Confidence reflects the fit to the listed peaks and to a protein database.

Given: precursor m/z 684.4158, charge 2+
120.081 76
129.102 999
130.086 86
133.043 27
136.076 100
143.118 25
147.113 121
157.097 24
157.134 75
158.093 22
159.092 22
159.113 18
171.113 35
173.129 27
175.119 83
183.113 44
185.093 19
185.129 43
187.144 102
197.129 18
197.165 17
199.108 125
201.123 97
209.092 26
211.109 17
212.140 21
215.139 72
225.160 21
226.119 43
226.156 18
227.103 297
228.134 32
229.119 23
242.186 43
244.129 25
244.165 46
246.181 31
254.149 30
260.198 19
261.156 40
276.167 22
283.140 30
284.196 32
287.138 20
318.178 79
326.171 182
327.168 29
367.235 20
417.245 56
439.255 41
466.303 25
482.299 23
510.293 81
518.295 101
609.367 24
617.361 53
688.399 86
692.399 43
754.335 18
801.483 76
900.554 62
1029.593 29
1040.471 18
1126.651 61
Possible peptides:
#1 LKPEVLAVTVGNK - 99%
Monoisotopic mass: 1366.8184 Da; Precursor mass error: -1.0 ppm; Explained intensity: 54%; Protein match: UvrABC system protein A (uvrA, Q73NZ0); Residues: 426-438; Observed mass: 1366.817 Da; Order not shown by the fragments: L1-K2
Matched peaks: y1-H2O at 129.102; y1-NH3 at 130.086; y1 at 147.113; b2-NH3 at 225.160; b2 at 242.186; y2-NH3 at 244.129; y2 at 261.156; internal VLA at 284.196; y3 at 318.178; internal PEV at 326.171; b7-H2O²⁺ at 367.235; y4 at 417.245; internal PEVL at 439.255; internal PEVLA at 510.293; y5 at 518.295; y6 at 617.361; y7 at 688.399; y8 at 801.483; y9 at 900.554; y10 at 1029.593; y11 at 1126.651

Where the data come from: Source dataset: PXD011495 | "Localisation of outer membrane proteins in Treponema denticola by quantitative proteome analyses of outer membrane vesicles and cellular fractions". The specimen is from Treponema denticola ATCC 35405. Recorded for this sample: strain: ATCC 35405. Proteolysis: trypsin. The instrument was Q Exactive.